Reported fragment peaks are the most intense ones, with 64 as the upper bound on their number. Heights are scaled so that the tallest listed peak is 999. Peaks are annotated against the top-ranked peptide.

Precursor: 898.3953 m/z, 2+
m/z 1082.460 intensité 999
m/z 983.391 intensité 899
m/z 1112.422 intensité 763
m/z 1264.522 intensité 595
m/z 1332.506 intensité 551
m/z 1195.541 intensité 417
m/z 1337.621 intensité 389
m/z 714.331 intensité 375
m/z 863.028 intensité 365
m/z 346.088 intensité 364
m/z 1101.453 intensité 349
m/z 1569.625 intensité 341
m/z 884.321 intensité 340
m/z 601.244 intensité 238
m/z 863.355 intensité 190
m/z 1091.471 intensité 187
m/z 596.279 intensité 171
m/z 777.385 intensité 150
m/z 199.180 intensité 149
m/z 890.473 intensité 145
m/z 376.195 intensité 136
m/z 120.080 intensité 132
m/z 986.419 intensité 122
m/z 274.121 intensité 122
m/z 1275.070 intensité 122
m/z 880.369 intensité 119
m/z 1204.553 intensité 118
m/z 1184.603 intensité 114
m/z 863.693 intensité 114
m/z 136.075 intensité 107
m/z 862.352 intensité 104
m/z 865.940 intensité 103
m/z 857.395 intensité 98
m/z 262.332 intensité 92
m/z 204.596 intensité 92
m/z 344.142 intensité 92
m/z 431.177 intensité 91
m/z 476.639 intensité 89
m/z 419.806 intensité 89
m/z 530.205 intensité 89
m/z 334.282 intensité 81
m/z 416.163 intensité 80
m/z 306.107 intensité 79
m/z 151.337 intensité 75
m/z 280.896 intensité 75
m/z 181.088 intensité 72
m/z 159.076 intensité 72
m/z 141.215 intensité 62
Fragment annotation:
y8	884.321
y9 +V	983.391
y10 +V	1082.460
y11 +L	1195.541
y13 +AA	1337.621
b3 +DDD	346.088
b5 +IA	530.205
b6 +A	601.244
b7 +L	714.331
DDI internal	344.142
Rank 1: DDDIAALVVDNGSGM[Oxidation]C[Carbamidomethyl]K
ID confidence: probable, 90%
Chemical formula: C71H118N20O30S2
Precursor mass error: -0.2 ppm
Taxon: Mus musculus
Residues whose order the peaks leave open: D10-K17

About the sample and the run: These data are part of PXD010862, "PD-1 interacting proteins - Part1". organism=Mus musculus. Sample details: material: CD4+ effector T cells; extract: Strep-Tactin affinity purification of PD-1 complexes. The protease here was trypsin. The data come from Orbitrap Fusion Lumos. Note that fragments of known charge are reported as if singly charged.